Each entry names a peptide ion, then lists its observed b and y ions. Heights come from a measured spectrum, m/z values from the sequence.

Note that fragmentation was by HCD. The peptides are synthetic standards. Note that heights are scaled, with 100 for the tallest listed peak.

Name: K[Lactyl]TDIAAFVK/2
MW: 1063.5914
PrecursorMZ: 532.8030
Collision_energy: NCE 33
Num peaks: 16
147.113 42 y1
246.181 28 y2
268.166 2 y5 2+
301.163 2 b5 2+
302.171 25 b2
382.221 3 y7 2+
393.250 34 y3
417.198 33 b3
464.287 28 y4
530.282 3 b4
535.324 40 y5
648.408 30 y6
672.356 13 b6
763.435 100 y7
819.425 5 b7
864.483 82 y8

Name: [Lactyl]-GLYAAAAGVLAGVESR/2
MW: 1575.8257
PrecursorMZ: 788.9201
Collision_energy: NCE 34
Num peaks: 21
175.119 42 y1
243.134 72 b2
262.151 21 y2
391.194 13 y3
406.197 84 b3
477.234 91 b4
547.283 41 y5
548.271 77 b5
618.321 36 y6
619.309 34 b6
690.346 21 b7
731.405 36 y7
747.367 15 b8
830.473 20 y8
887.495 100 y9
958.532 60 y10
959.520 19 b10
1029.569 47 y11
1030.557 27 b11
1100.606 42 y12
1171.643 20 y13

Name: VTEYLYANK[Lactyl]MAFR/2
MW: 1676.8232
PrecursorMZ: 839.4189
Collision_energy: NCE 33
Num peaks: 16
175.119 20 y1
201.123 13 b2
322.187 6 y2
330.166 8 b3
393.224 9 y3
455.234 3 y7 2+
493.229 5 b4
524.265 12 y4
724.381 9 y5
838.424 25 y6
909.461 56 y7
1072.524 100 y8
1185.609 41 y9
1348.672 24 y10
1477.714 12 y11
1578.762 3 y12

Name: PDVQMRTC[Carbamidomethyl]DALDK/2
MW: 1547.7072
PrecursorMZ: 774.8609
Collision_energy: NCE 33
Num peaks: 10
147.113 100 y1
213.087 5 b2
262.140 5 y2
312.155 18 b3
375.224 22 y3
440.214 10 b4
446.261 23 y4
1103.461 33 b9
1174.498 14 b10
1402.609 6 b12

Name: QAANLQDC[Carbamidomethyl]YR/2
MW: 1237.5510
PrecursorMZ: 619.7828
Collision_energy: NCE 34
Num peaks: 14
136.074 8 immonium Y
175.119 36 y1
200.103 23 b2
271.140 15 b3
338.182 11 y2
385.183 3 b4
427.695 2 y6 2+
498.213 61 y3
613.240 66 y4
741.298 94 y5
854.383 61 y6
968.425 57 y7
1039.463 100 y8
1110.500 23 y9

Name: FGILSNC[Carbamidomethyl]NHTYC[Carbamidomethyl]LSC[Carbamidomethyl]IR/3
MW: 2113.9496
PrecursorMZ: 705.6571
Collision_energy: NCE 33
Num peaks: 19
175.119 40 y1
205.097 37 b2
288.203 11 y2
318.181 29 b3
448.234 7 y3
535.266 24 y4
605.279 9 y9 2+
648.350 13 y5
742.316 22 y11 2+
799.337 24 y12 2+
808.380 29 y6
842.853 100 y13 2+
899.395 83 y14 2+
955.937 6 y15 2+
971.444 53 y7
984.448 19 y16 2+
1072.491 52 y8
1209.550 18 y9
1323.593 16 y10

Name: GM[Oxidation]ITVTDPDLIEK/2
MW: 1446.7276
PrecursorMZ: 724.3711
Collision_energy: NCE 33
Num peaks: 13
147.113 39 y1
205.064 100 b2
276.155 15 y2
318.148 15 b3
389.239 13 y3
419.196 10 b4
502.324 18 y4
714.403 97 y6
829.430 15 y7
930.478 46 y8
1029.546 31 y9
1130.594 46 y10
1243.678 15 y11